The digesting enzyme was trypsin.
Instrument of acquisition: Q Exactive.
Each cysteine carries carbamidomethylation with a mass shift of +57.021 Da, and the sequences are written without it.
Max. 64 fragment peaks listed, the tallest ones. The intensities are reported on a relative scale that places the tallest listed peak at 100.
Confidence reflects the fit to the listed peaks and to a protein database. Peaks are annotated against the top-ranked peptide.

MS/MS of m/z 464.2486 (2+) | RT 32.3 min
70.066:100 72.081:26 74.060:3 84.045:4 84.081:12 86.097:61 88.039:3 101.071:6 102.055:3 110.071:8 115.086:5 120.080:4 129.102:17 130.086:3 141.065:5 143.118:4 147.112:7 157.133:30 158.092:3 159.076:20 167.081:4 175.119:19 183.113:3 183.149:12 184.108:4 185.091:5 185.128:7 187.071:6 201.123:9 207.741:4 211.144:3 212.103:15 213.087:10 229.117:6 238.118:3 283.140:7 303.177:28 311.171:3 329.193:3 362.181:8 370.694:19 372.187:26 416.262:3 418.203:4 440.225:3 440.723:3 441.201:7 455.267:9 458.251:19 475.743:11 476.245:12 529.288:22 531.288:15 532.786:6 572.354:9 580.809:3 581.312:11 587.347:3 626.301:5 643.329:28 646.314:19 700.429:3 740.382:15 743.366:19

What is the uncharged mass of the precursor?
It is 926.483 Da, since (m/z − 1.00728) × 2 gives that value.

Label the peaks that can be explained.
y1 +R = 175.119, y2 +Q = 303.177, y3 +D = 418.203, y4 +L = 531.288, y5 +D = 646.314, y6 +P = 743.366, y6++ = 372.187, b2 +AI = 185.128, y1-NH3 = 158.092, a2 = 157.133, int IP-CO = 183.149, int PD-CO = 185.091, int DL-CO = 201.123, int IP = 211.144, int PD = 213.087, int DL = 229.117, P immonium = 70.066, Q-NH3 immonium = 84.045, L/I immonium = 86.097, D immonium = 88.039, Q immonium = 101.071

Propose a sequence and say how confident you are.
1. AIPDLDQR [0.99]
Likely co-fragmented peptide: DAPNAPWR/2 at m/z 463.73, with b2 = 187.071, y3 = 458.251, y4 = 529.288, y5 = 643.329, y6 = 740.382